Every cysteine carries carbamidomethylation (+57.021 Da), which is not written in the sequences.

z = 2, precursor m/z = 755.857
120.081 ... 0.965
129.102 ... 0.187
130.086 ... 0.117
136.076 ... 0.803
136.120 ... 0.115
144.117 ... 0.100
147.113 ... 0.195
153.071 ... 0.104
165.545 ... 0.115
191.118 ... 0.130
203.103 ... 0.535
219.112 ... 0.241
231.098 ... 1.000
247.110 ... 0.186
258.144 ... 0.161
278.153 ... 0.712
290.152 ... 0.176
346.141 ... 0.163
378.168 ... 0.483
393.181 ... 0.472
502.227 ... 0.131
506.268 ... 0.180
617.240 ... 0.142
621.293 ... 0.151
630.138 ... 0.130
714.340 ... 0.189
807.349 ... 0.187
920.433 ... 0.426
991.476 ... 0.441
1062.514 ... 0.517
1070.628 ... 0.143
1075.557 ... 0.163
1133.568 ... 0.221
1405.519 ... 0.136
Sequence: TEFAAALADDLN[Deamidated]MK [99%]
Modified residues: deamidation on N12
Calculated monoisotopic mass: 1509.7021 Da
Matched intensity: 72%
Backbone bonds with an ion: 11 of 13
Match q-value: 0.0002
From protein: NADH dehydrogenase [ubiquinone] 1 alpha subcomplex subunit 10, mitochondrial (LOC113494306, A0A7E5VJL3)
Observed mass: 1509.699 Da
Stretches of unproven order: T1-E2, A8-D9
Fragment ions: 120.081 [immonium F], 129.102 [y1-H2O], 130.086 [y1-NH3], 147.113 [y1], 191.118 [int(FA-CO)], 203.103 [a2], 219.112 [int(FA)], 231.098 [b2], 278.153 [y2], 290.152 [int(FAA)], 378.168 [b3], 393.181 [y3], 502.227 [b5-H2O], 506.268 [y4], 621.293 [y5], 807.349 [y7], 920.433 [y8], 991.476 [y9], 1062.514 [y10]

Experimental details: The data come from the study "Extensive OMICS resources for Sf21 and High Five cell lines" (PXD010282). Organisms in this study: Spodoptera frugiperda and Trichoplusia ni. The sample: strain: High Five; material: cells; extract: tryptic peptides, high pH reversed-phase prefractionated; method: MaxQuant Andromeda peak list, HCD FTMS. Proteins were subjected to digestion with trypsin. Note that fragments of known charge are reported as if singly charged.